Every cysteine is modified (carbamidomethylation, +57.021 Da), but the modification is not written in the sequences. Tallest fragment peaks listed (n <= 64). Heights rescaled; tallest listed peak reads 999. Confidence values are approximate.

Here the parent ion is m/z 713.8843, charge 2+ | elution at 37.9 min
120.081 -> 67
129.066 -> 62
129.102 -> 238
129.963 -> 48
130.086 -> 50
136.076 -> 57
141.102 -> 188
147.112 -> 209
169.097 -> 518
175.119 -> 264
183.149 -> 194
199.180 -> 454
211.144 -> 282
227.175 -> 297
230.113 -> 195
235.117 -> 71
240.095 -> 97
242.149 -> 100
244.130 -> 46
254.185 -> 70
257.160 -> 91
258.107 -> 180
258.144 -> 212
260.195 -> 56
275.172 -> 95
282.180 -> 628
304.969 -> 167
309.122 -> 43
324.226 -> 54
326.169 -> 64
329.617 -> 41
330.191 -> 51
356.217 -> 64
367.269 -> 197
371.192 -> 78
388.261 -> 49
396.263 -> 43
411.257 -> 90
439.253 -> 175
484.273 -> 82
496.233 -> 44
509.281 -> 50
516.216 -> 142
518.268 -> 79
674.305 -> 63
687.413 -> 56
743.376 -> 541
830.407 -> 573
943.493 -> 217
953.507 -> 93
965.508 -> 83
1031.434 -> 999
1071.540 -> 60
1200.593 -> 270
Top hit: IIEQLSPQAASNR (firm)
Modifications: none; Calculated mass: 1425.7576 Da; Precursor error: -2.5 ppm; Cleavages seen: 7 of 12; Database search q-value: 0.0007; Species: Mus musculus
Assignments: {"175.119": "y1", "199.180": "a2", "227.175": "b2", "230.113": "internal AAS", "356.217": "b3", "371.192": "internal IEQ", "484.273": "b4", "518.268": "y5", "743.376": "y7", "830.407": "y8", "943.493": "y9", "1071.540": "y10", "1200.593": "y11"}

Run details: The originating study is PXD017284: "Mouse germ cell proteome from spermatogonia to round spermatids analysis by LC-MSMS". Species: Mus musculus. Recorded for this sample: material: male germ cells; fraction: fraction 3. Digestion enzyme: trypsin. Which instrument and fragmentation? Q Exactive HF and HCD.